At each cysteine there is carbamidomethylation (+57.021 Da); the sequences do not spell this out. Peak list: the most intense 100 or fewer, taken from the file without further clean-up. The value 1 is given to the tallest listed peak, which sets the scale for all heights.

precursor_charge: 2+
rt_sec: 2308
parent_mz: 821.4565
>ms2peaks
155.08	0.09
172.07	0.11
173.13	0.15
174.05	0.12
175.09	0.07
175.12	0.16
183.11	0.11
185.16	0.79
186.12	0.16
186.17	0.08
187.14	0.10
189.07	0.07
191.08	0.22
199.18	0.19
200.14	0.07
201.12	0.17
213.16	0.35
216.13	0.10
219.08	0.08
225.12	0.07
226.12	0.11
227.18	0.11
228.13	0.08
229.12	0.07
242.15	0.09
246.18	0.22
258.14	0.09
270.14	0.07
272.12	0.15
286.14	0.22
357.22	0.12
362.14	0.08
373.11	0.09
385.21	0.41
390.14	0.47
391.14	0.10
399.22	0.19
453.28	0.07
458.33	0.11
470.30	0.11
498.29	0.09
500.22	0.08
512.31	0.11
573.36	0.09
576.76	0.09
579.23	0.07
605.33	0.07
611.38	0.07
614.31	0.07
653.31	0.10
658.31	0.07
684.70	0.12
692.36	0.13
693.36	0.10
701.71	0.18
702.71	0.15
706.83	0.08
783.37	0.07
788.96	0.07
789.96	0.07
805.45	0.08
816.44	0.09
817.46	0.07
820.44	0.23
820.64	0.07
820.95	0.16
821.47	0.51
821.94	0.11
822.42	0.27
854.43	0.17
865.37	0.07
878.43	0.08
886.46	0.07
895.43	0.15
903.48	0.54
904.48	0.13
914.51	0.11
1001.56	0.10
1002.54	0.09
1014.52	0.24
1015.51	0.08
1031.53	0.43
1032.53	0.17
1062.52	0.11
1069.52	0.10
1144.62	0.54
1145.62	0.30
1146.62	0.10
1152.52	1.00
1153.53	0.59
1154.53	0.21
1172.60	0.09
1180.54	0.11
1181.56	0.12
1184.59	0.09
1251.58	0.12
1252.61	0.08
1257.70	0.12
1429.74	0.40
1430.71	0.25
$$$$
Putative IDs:
1) LVGDILQSNEDLVVK: 99%
Calculated mass: 1640.8985 Da; Bond coverage: 9 of 14; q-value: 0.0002; Residues the ladder does not order: L1-V2, G3-D4, N9-E10, L12-V13, V14-K15
Annotated peaks:
mz,ion
246.18,y2+
458.33,y4+
573.36,y5+
816.44,y7+
903.48,y8+
1031.53,y9+
1144.62,y10+
1257.70,y11+
1429.74,y13+
213.16,b2+
385.21,b4+
498.29,b5+
611.38,b6+
886.46,y8-NH3+
1014.52,y9-NH3+
185.16,a2+
357.22,a4+
470.30,a5+
272.12,int. VGD
286.14,int. GDI
399.22,int. GDIL
186.17,a2+ 13C
904.48,y8+ 13C
1015.51,y9-NH3+ 13C
1032.53,y9+ 13C
1145.62,y10+ 13C
1146.62,y10+ 13C2

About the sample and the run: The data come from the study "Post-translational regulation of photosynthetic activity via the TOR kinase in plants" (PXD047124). The material is from Nicotiana benthamiana. Sample conditions: material: leaf; treatment: AZD-8055 (TOR inhibitor); dose: 10 µM. The proteins were cleaved with trypsin. Acquisition: HCD on Q Exactive.